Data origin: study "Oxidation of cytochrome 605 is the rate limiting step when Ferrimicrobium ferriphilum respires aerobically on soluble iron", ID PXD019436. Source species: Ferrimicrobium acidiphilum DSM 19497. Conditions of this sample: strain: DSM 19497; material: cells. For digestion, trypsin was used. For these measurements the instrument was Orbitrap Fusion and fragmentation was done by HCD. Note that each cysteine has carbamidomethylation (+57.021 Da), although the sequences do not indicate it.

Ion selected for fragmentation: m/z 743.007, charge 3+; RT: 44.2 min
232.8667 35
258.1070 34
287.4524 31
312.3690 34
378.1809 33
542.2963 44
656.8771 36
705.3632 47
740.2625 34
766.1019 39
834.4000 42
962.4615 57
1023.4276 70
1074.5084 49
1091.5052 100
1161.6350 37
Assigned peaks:
542.2963  y4
705.3632  y5 +Y
834.4000  y6 +E
962.4615  y7 +Q
1091.5052  y8 +E
1023.4276  b9
258.1070  int. QE
Sequences that fit: {"FADQEPMFGIEQEYTFFK": 0.90}
Mods: none | Molecular formula: C105H143N21O31S | Monoisotopic mass: 2225.9980 Da | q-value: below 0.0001 | Organism: Ferrimicrobium acidiphilum | Order not fixed by the main ion series: F1-G9, T15-K18